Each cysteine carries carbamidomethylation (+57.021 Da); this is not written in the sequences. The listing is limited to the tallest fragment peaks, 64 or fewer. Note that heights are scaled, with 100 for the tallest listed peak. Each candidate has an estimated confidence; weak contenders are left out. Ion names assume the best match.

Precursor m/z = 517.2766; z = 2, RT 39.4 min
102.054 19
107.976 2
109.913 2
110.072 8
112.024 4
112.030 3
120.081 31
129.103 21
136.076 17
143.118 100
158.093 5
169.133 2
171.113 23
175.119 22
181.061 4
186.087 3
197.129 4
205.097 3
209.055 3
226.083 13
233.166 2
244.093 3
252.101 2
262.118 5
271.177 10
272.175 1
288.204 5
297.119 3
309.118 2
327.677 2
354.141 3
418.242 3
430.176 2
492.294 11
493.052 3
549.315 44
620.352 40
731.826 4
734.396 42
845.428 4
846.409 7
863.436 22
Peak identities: 143.118 = a2 | 549.315 = y5 | 734.396 = y7 | 620.352 = y6 | 120.081 = imm(F) | 171.113 = b2 | 175.119 = y1 | 863.436 = y8 | 102.054 = imm(E) | 226.083 = int. EN-H2O | 492.294 = y4 | 271.177 = y2-NH3 | 846.409 = y8-NH3 | 158.093 = y1-NH3 | 262.118 = int. GGF | 288.204 = y2 | 845.428 = y8-H2O | 244.093 = int. EN | 418.242 = y3-NH3 | 186.087 = int. NA | 205.097 = int. GF
Leading candidate: GLENAGGFIR (prob. 99%)
Theoretical neutral mass: 1032.5352 Da
Precursor error: +3.3 ppm
Bonds covered: 7 of 9
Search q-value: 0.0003
From protein: Ribosome-binding factor A (rbfA, S5ZQJ4)
Residues whose order the peaks leave open: G1-L2, G7-F8

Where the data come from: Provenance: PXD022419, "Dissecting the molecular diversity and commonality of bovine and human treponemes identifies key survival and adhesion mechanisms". Sample conditions: organism: Treponema pedis; material: cell pellet. Proteolytic enzyme: trypsin. These spectra were measured on Q Exactive.